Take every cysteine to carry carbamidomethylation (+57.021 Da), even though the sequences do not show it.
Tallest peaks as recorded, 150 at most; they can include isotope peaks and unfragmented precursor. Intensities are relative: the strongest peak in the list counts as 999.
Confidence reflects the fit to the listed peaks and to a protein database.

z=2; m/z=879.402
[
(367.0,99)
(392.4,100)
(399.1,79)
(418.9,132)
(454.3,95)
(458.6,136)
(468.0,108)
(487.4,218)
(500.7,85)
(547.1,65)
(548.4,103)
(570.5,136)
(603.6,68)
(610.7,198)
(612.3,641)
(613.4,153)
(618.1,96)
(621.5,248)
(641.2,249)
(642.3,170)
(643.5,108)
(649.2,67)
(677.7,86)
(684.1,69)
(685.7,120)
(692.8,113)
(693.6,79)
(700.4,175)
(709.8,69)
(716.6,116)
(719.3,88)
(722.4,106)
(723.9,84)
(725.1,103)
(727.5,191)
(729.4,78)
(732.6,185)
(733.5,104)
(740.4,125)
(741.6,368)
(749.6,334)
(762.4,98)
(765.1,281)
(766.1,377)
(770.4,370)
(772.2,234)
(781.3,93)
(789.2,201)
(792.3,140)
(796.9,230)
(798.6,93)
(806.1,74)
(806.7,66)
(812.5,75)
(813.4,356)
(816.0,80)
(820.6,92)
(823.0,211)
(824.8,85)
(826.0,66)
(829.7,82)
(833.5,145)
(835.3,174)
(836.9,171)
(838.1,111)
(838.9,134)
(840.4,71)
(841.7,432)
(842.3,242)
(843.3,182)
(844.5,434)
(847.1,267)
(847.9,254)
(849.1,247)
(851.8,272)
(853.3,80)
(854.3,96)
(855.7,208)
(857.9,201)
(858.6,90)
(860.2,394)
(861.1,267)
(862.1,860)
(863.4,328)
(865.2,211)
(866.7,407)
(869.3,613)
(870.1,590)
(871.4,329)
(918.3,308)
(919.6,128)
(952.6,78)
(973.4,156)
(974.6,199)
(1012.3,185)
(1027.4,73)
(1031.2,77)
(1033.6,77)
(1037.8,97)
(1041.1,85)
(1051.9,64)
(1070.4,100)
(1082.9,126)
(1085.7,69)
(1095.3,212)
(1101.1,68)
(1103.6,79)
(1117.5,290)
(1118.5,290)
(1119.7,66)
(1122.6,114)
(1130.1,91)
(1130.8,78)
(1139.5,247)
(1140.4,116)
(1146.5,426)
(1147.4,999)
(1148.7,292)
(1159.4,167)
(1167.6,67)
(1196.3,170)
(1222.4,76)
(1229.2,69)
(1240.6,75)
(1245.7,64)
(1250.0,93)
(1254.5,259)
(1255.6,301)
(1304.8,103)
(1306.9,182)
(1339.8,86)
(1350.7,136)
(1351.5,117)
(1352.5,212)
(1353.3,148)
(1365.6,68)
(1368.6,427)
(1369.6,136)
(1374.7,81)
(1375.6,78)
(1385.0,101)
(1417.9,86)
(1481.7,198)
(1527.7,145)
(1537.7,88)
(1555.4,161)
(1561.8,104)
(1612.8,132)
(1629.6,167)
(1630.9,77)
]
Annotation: 454.3 = y(4), 612.3 = y(6), 613.4 = y(6) isotope, 641.2 = b(5), 727.5 = y(7), 741.6 = y(13)++, 823.0 = y(14)++, 840.4 = y(8), 871.4 = p-NH3++, 918.3 = b(7), 1117.5 = y(10), 1146.5 = b(9), 1254.5 = y(11), 1368.6 = y(12), 1369.6 = y(12) isotope, 1481.7 = y(13), 1537.7 = b(13)-NH3
First choice: LYINDYNLDSASYGK with a sodium ion in place of a proton (+21.982 Da); the site is not settled
Confidence in the match: 0.90
Protein: Beta-xylanase (M408DRAFT_249852, A0A0C3AWY7)
Position in protein: 264-278
Protein's organism: Serendipita vermifera

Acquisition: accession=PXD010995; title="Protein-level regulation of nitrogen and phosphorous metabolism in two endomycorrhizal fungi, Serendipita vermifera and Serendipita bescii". The sample was prepared from Serendipita vermifera MAFF 305830. Sample conditions: method: 2D LC-MS/MS, LTQ Orbitrap. Peptides were produced with trypsin as the protease. Fragment masses are of low resolution, good to about 0.5 m/z.